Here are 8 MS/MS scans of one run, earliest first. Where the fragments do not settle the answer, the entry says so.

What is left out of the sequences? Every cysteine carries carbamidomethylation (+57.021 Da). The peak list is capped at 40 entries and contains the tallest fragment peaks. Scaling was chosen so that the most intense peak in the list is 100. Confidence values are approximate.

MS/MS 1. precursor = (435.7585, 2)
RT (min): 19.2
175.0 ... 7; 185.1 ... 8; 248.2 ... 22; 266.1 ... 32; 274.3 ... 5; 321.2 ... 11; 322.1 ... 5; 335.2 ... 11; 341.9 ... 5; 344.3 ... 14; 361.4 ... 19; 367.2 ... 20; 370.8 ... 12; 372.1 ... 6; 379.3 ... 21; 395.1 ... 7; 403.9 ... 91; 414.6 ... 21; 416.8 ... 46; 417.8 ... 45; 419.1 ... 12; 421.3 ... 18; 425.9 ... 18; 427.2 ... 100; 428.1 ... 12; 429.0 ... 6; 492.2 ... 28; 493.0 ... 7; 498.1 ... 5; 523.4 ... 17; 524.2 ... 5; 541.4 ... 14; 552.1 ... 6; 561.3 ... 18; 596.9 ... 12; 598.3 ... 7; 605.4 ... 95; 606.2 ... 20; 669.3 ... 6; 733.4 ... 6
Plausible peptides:
#1 HKLGLM(+15.99)R, probability 70%
#2 HKIGLM(+15.99)R, probability 10%
#3 none of these, probability 20%
Leucine and isoleucine cannot be told apart here.
Fragment assignments (best match):
ion	m/z
y1	175.0
b2-H2O	248.2
b2	266.1
b3-H2O	361.4
y6++	367.2
b3	379.3
p-H2O++	427.2
y4	492.2
y5	605.4
y5 13C	606.2
y6	733.4

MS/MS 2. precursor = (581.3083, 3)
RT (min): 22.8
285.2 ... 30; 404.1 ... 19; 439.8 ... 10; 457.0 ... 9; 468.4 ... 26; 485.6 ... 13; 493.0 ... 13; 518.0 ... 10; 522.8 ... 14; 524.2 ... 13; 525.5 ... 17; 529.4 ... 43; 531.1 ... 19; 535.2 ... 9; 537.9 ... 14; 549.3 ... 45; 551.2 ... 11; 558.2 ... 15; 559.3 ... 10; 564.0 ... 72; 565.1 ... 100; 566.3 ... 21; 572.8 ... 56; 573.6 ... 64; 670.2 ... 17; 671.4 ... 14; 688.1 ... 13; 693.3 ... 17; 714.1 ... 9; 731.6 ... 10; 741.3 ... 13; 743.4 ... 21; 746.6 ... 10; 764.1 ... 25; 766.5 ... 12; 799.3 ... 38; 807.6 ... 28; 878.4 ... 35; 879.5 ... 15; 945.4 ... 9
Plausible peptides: none found

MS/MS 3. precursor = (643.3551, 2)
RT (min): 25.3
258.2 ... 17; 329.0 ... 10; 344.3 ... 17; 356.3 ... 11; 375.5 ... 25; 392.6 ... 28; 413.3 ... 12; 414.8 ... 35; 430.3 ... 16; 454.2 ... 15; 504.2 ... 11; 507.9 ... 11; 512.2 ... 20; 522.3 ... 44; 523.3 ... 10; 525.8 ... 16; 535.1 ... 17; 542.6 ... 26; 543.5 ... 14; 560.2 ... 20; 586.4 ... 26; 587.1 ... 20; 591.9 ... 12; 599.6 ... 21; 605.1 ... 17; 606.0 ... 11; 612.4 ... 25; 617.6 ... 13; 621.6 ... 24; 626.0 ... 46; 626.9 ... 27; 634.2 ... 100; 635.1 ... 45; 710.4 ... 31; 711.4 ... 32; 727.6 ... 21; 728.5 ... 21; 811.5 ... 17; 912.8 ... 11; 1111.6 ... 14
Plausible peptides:
#1 SIQETPAERVR, probability 95%
Mods: none
Formula: C53H92N18O19
Cleavages seen: 4 of 10
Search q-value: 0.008
Fragment assignments:
ion	m/z
b3	329.0
y3-NH3	413.3
y7++	414.8
y3	430.3
y5-H2O	612.4
p-H2O++	634.2
b7-NH3 or y6-NH3	710.4
y6 or b7	727.6
y7-NH3	811.5
b10	1111.6

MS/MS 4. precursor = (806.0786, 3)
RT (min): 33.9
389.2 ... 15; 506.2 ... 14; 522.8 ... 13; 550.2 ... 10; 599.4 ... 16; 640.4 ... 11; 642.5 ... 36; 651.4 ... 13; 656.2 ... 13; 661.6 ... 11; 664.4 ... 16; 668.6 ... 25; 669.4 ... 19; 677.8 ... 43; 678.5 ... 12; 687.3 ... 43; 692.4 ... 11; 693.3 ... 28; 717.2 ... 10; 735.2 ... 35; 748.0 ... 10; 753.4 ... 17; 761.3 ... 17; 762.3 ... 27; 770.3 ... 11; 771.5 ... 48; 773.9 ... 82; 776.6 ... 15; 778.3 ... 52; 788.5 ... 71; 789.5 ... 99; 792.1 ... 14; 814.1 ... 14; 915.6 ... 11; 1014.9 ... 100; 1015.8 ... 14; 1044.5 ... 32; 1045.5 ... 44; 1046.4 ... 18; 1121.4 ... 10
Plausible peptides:
#1 STAAAKATPATATASAPSVKDEPDAS, probability 60%
#2 none of these, probability 40%
Fragment assignments:
ion	m/z
y4	389.2
y10++	522.8
b15-H2O++	642.5
b15++	651.4
b16-H2O++	677.8
b16++	687.3
b17++	735.2
y7	761.3
y16++	773.9
b22++	1014.9
y10	1044.5

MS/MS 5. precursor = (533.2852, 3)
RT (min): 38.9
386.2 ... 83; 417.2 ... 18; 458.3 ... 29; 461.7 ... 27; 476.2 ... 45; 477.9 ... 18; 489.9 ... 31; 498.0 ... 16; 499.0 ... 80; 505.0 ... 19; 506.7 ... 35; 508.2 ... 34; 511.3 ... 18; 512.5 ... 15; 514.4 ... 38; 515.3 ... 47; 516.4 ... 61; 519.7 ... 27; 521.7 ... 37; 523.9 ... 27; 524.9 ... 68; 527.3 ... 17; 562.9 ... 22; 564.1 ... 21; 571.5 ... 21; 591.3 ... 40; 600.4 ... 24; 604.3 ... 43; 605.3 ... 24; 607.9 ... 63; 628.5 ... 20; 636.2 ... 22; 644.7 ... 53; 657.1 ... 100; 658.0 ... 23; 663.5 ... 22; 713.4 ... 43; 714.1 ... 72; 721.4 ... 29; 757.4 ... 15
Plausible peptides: no confident match

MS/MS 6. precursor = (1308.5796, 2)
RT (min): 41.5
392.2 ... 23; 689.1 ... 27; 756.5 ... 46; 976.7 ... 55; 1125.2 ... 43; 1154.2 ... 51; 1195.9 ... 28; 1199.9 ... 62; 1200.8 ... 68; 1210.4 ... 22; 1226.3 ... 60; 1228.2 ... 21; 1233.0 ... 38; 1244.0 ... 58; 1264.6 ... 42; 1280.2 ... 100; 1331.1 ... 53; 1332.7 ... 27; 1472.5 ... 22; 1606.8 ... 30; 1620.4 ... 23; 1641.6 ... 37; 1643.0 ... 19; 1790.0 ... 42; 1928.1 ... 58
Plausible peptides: unidentified

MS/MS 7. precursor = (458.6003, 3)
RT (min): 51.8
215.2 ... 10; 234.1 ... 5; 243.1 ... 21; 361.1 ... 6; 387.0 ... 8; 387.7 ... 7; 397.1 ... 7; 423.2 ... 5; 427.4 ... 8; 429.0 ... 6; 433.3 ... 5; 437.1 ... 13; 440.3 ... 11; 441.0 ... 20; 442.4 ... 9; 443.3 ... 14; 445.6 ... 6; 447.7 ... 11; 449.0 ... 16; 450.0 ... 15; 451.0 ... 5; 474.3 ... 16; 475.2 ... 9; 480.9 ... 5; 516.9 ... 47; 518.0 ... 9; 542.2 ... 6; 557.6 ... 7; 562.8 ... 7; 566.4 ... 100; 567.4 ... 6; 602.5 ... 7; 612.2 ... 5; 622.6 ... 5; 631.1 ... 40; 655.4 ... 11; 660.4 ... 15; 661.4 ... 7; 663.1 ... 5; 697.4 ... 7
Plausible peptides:
#1 ELVSGLDLPVGFK, probability 65%
#2 none of these, probability 35%
Fragment assignments:
ion	m/z
a2 or b4++	215.2
b2	243.1
y4-NH3	433.3
y10++	516.9
y11++	566.4
y6	660.4
y6 13C	661.4

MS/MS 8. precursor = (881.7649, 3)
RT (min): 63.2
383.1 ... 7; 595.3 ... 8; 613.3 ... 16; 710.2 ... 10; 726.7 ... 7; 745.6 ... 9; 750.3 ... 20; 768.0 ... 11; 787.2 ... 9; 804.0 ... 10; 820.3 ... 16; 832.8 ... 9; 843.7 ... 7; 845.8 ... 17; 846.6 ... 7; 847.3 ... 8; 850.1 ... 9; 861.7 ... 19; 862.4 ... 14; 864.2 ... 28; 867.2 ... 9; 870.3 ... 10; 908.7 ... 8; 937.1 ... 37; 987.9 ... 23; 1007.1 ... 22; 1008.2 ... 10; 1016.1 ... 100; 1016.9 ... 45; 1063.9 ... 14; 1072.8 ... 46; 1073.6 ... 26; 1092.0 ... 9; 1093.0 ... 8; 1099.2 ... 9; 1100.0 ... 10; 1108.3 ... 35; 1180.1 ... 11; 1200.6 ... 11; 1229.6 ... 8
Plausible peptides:
#1 VSELALGTGNFGTGWGYGTERDEAR, probability 90%
Mods: none
Formula: C114H171N33O40
Cleavages seen: 6 of 24
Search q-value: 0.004
Fragment assignments:
ion	m/z
b6-H2O	595.3
b6	613.3
y16++	908.7
y17++	937.1
y18++	987.9
y19-H2O++	1007.1
y19++	1016.1
y20++	1072.8
y21-H2O++	1099.2
y21++	1108.3

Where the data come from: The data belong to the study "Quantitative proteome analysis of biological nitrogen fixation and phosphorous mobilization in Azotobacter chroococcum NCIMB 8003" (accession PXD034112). Label-free quantitative proteomics of the free-living diazotroph Azotobacter chroococcum grown under nitrogen-fixing (diazotrophic) and/or phosphorus-mobilizing conditions. Cells were sampled at matched growth and consumption rates to compare proteome changes between conditions. The dataset was later reanalysed to test how statistical methods affect functional enrichment. Experimental condition: organism: Azotobacter chroococcum; strain: NCIMB 8003; material: cells. Digestion enzyme: trypsin. Acquisition details: instrument Orbitrap Fusion, fragmentation CID. The fragment scans are low resolution (about ±0.5 m/z).